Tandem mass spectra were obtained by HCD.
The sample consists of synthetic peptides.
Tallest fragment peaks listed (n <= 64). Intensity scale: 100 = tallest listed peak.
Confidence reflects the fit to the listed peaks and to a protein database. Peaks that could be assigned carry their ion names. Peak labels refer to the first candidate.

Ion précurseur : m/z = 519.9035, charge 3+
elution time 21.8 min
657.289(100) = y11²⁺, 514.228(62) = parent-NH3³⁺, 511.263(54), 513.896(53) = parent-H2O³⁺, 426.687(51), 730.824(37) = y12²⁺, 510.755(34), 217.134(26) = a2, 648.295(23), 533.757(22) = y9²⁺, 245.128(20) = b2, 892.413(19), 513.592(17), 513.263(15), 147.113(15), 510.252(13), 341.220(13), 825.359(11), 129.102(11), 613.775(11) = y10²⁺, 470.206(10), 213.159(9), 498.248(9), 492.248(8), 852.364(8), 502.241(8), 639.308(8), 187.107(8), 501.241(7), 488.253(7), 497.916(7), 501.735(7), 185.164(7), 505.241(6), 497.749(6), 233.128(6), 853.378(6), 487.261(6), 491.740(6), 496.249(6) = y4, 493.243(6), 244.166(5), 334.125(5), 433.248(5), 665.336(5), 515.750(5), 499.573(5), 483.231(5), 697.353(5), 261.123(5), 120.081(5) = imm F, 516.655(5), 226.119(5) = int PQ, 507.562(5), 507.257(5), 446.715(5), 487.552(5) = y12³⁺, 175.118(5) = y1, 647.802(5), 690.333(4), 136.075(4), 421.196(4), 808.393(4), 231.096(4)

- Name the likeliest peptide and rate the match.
  PFSC(cam)PQC(cam)GKSFSR
How sure: 99%
Alternative assignments: none